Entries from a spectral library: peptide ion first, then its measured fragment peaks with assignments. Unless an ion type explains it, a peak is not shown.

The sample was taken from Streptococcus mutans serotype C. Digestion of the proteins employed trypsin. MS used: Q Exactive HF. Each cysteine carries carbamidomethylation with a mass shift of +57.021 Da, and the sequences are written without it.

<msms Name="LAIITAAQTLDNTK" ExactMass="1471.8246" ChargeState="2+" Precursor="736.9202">
<mzs>1288.7156 1175.6239 1062.5411 1045.5184 1044.5278 961.4932 890.4564 819.4208 802.3967 691.3605 590.3143 477.2296 399.2593 372.1876 362.2027 357.2135 328.2216 310.2116 298.2118 286.1750 268.1652 248.1604 244.1286 227.1746 226.1180 215.1385 199.1801 185.1281 173.0918 157.1333 147.1125 143.0813 130.0861 129.1021</mzs>
<intensities>65 402 1000 107 106 473 503 178 179 301 185 277 128 61 241 94 71 86 698 112 98 70 99 102 82 105 243 809 60 250 130 214 61 189</intensities>
<assignment>"y12" "y11" "y10" "y10-NH3" "y10-H2O" "y9" "y8" "y7" "y7-NH3" "y6" "y5" "y4" "internal AIIT" "internal TAAQ" "y3" "internal ITAA" "internal IIT" "internal IIT-H2O" "b3" "internal ITA" "internal ITA-H2O" "y2" "internal TAA" "internal II" "internal TAA-H2O" "internal IT" "internal II-CO" "b2" "internal TA" "a2" "y1" "internal AA" "y1-NH3" "y1-H2O"</assignment>
</msms>
How sure: 0.99

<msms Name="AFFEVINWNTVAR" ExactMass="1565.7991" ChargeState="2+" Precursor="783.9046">
<mzs>1348.6842 1201.6281 1184.6058 1072.5892 973.5217 860.4374 843.4096 746.3912 560.3117 523.2533 495.2239 467.2253 446.2718 424.1879 376.1872 366.1808 345.2224 315.1673 277.1173 249.1235 246.1554 229.1175 228.1346 219.1127 201.1231 200.1397 191.1176 183.1126 175.1186 173.1276 159.0912 129.1121 120.0809</mzs>
<intensities>115 227 54 341 554 640 62 234 149 49 163 53 171 53 161 166 45 35 407 48 64 105 53 316 139 127 245 34 197 38 67 41 1000</intensities>
<assignment>"y11" "y10" "y10-NH3" "y9" "y8" "y7" "y7-NH3" "y6" "y5" "internal FFEV" "b4" "a4" "y4" "internal FFE" "internal FEV" "b3" "y3" "internal NTV" "internal FE" "internal FE-CO" "y2" "internal EV" "internal IN" "b2" "internal TV" "internal IN-CO" "a2" "internal TV-H2O" "y1" "internal TV-CO" "immonium W" "immonium R" "immonium F"</assignment>
</msms>
How sure: 0.99

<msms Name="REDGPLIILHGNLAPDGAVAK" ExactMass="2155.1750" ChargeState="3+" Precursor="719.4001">
<mzs>1149.5939 1012.5397 1007.5853 979.5899 955.5258 920.4881 894.5071 884.9608 866.5052 841.4827 781.4185 750.4283 728.3920 714.9003 668.3318 658.3599 657.3560 601.3415 575.3044 572.8301 445.2769 440.2142 401.1756 391.2170 341.1448 285.1546 270.1093 251.1493 218.1496 213.0870 201.1235</mzs>
<intensities>250 419 1000 305 74 77 497 257 279 108 916 447 219 432 423 518 393 103 219 90 337 79 125 62 234 67 229 61 409 69 71</intensities>
<assignment>"y12" "y11" "b9" "a9" "y10" "b18²⁺" "b8" "b17²⁺" "a8" "y9" "b7" "b14²⁺" "y8" "b13²⁺" "b6" "b12²⁺" "y7" "b11²⁺" "y12²⁺" "b10²⁺" "y5" "internal PDGAV" "b3" "b7²⁺" "internal APDG" "internal GNL" "internal DGP" "internal LH" "y2" "internal PD" "y2-NH3"</assignment>
</msms>
How sure: 0.99

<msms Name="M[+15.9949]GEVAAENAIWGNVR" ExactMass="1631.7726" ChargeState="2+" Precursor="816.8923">
<mzs>1299.6888 1200.6141 1182.6132 1129.5724 1058.5345 1041.5052 929.4974 744.4104 631.3292 614.3047 445.2526 440.2131 433.1755 369.1748 334.1061 270.1080 205.0639 175.1187 159.0916 141.0655</mzs>
<intensities>411 1000 58 748 381 53 329 209 455 58 283 66 157 89 782 177 620 279 266 171</intensities>
<assignment>"y12" "y11" "y11-H2O" "y10" "y9" "y9-NH3" "y8" "y6" "y5" "y5-NH3" "y4" "b5-CH4SO" "b4" "b4-CH4SO" "b3" "b3-CH4SO" "b2" "y1" "immonium W" "b2-CH4SO"</assignment>
</msms>
How sure: 0.99

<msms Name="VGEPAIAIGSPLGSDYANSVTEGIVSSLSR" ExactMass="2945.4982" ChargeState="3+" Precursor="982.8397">
<mzs>1348.6826 1282.6879 1234.6489 1147.6379 1048.5603 947.5220 818.4736 761.4443 751.4352 648.3689 638.3497 567.3114 549.2968 466.3047 462.2685 454.2269 375.2348 353.2187 286.1401 282.1805 268.1637 262.1504</mzs>
<intensities>219 46 183 260 1000 259 449 46 203 411 230 198 381 78 175 73 39 168 45 142 39 61</intensities>
<assignment>"y13" "y26²⁺" "y12" "y11" "y10" "y9" "y8" "y7" "b8" "y6" "b7" "b6" "y5" "internal PAIAI" "y4" "b5" "y3" "internal PAIA" "b3" "internal PAI" "internal PLG" "y2"</assignment>
</msms>
How sure: 0.99